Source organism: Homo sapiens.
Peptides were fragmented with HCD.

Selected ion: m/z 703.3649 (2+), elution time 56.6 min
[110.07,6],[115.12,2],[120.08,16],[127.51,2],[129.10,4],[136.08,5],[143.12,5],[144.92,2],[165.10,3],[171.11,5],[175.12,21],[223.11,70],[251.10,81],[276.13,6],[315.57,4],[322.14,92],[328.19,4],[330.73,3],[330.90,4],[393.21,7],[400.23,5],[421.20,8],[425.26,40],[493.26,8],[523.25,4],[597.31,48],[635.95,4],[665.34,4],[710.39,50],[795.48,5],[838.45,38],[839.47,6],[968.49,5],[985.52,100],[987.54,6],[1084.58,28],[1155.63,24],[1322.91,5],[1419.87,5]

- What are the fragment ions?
  175.12 [y1 +R]; 425.26 [y3 +LH]; 597.31 [y5 +GD]; 710.39 [y6 +L]; 838.45 [y7 +Q]; 985.52 [y8 +F]; 493.26 [y8++]; 1084.58 [y9 +V]; 1155.63 [y10 +A]; 251.10 [b2 +SY]; 322.14 [b3 +A]; 421.20 [b4 +V]; 968.49 [y8-NH3]; 223.11 [a2]; 393.21 [a4]; 143.12 [internal AV-CO]; 171.11 [internal AV]; 276.13 [internal FQ]; 110.07 [immonium H]; 120.08 [immonium F]; 136.08 [immonium Y]

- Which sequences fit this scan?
  1) SYAVFQLGDLHR (secure)